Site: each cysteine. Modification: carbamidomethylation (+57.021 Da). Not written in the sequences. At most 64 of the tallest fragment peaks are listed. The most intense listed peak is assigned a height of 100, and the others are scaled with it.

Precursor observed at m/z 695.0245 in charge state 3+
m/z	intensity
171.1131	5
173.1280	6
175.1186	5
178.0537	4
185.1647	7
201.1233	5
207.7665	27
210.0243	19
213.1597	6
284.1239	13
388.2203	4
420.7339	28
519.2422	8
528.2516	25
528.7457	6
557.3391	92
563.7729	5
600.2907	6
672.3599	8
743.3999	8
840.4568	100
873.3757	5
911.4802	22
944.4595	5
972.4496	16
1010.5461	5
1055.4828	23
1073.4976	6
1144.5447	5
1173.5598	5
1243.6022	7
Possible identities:
* AGTDGREWVTVAPADPATLR - 90%
Modifications: none
Molecular formula: C90H143N27O30
Precursor error: +1.1 ppm
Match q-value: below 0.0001
Taxon: Amycolatopsis mediterranei
Neutral mass: 2082.052 Da
Order not shown by the fragments: A1-W8, P16-L19
Peak labels: {"171.1131": "VA internal", "173.1280": "VT-CO internal", "175.1186": "y(1)+", "201.1233": "VT internal", "284.1239": "PAD internal", "420.7339": "y(8)++", "528.2516": "b(10)-H2O++", "528.7457": "b(10)-NH3++", "557.3391": "y(5)+", "672.3599": "y(6)+", "743.3999": "y(7)+", "840.4568": "y(8)+", "873.3757": "b(8)+", "911.4802": "y(9)+", "944.4595": "a(9)+", "972.4496": "b(9)+", "1010.5461": "y(10)+", "1055.4828": "b(10)-H2O+", "1073.4976": "b(10)+", "1243.6022": "b(12)+"}

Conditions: Sample source (organism): Amycolatopsis mediterranei S699. Sample details: material: cells. Digest: trypsin. Which instrument? Q Exactive.